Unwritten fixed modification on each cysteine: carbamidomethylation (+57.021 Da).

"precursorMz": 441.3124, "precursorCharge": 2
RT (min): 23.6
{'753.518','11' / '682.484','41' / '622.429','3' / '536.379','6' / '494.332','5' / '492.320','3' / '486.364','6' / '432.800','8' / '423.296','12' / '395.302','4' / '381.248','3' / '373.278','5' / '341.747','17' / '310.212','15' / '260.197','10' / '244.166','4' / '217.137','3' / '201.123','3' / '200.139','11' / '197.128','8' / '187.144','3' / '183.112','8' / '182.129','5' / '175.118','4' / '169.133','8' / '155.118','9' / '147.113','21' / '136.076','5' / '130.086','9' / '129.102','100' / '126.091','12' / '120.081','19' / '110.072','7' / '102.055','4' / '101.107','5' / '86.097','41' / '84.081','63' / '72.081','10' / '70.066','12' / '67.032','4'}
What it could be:
1. KAPVLILK 99%
Formula: C43H80N10O9
Explained intensity: 84%
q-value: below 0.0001
Measured neutral mass: 880.610 Da
Stretches of unproven order: P3-V4
Assigned peaks: {"y1": 147.11, "y2": 260.20, "y3": 373.28, "y4": 486.36, "y6": 682.48, "y6++": 341.75, "y7": 753.52, "b2": 200.14, "b6": 622.43, "y1-H2O": 129.10, "y1-NH3": 130.09, "b2-H2O": 182.13, "b2-NH3": 183.11, "b5-NH3": 492.32, "a1": 101.11, "parent-NH3++": 432.80, "internal PV-CO": 169.13, "internal PV": 197.13, "internal PVL": 310.21, "internal APVL": 381.25, "internal PVLI": 423.30, "internal PVLIL": 536.38, "imm. P": 70.07, "imm. V": 72.08, "imm. K-NH3": 84.08, "imm. L/I": 86.10}

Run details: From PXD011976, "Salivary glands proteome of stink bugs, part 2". Taxon: Nezara viridula. Conditions of this sample: material: salivary glands; sex and stage: mature female; extract: soluble protein extract, trypsin digest. The digesting enzyme was trypsin. Instrument used: Q Exactive Plus.